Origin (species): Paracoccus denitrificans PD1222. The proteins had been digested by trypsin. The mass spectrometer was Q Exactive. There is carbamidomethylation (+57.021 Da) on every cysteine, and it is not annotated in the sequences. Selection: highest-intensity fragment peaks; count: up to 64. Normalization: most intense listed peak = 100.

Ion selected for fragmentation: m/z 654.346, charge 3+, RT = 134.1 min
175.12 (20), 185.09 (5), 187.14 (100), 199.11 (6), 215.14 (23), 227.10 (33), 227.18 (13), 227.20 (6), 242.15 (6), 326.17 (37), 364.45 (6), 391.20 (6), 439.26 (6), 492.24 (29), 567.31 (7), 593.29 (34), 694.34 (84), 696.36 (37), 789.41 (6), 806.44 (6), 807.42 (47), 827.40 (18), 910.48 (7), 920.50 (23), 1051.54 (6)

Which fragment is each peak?
y1 +R (175.12); y3 +SE (391.20); y4 +T (492.24); y5 +T (593.29); y6 +T (694.34); y7 +L (807.42); y8 +L (920.50); y9 +M (1051.54); b2 +TL (215.14); b8 (910.48); y7-H2O (789.41); a2 (187.14); int(PE-CO) (199.11); int(PE) (227.10); int(LL) (227.18); int(IQ) (242.15); int(PEV) (326.17); int(LPEV) (439.26); int(PEVIQ) (567.31); int(PEVIQE) (696.36)

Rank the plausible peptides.
TLPEVIQEMLLTTTSER - 99%

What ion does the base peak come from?
You are looking at a2 at m/z 187.14, which corresponds to the first 2 residues (TL), charge 1+, minus CO.

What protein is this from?
Sulfate adenylyltransferase subunit 2 (cysD, A1BAB5), residues 273 to 289.

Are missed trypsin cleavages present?
Missed sites: 0.

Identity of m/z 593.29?
m/z 593.29 corresponds to y5, i.e. the last 5 residues (TTSER), charge 1+.